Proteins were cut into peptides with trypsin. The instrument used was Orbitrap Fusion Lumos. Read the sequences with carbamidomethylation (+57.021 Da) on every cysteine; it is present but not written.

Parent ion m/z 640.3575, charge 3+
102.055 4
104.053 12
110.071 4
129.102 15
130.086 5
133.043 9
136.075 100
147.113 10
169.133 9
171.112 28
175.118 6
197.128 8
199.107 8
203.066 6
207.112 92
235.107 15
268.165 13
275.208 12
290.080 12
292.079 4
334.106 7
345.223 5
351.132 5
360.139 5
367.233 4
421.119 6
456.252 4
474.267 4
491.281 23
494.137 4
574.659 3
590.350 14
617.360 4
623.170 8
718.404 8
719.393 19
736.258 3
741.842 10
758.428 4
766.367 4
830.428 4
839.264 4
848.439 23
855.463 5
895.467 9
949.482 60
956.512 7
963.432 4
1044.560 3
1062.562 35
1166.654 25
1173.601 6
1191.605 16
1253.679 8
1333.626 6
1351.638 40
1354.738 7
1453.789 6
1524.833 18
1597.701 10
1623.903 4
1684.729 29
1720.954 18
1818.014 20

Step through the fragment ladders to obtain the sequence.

The uncharged mass of the precursor at m/z 640.3575 (3+) is 1918.051 Da.

y ions: C-terminus first, starting mass water plus a proton (19.018):
y1 147.113: +128.095 = K
y ion 617.360: +470.247 = an open gap
y ion 718.404: +101.044 = T
y ion 855.463: +137.059 = H
y ion 956.512: +101.049 = T
y ion 1166.654: +210.142 = tentatively L/I + P, order unknown
y ion 1253.679: +87.025 = S
y ion 1354.738: +101.059 = T
y ion 1453.789: +99.051 = V
y ion 1524.833: +71.044 = A
y ion 1623.903: +99.070 = V
y ion 1720.954: +97.051 = P
y ion 1818.014: +97.060 = P
Interval from the last y ion to the full peptide (MH+): 101.04 = T

The steps fix TPPVAVTS(210.142 Da)THT(470.247 Da)K, where a mass stands for residues that they leave open.

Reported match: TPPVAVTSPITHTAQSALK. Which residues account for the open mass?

PI weighs 210.137, for the gap of 210.142.
AQSAL weighs 470.249, for the gap of 470.247.
Calculated mass 1918.052 Da; observed 1918.051 Da.

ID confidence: firm, 99%
Interpreted peaks: immonium H = 110.071; y_1-18 = 129.102; y_1-17 = 130.086; y_1 = 147.113; a_2 = 171.112; b_2 = 199.107; a_3 = 268.165; int(PVAV) = 367.233; y_6 = 617.360; y_7 = 718.404; b_17(2+) = 830.428; y_8 = 855.463; y_9 = 956.512; y_11 = 1166.654; y_12 = 1253.679; y_13 = 1354.738; y_14 = 1453.789; y_15 = 1524.833; y_16 = 1623.903; y_17 = 1720.954; y_18 = 1818.014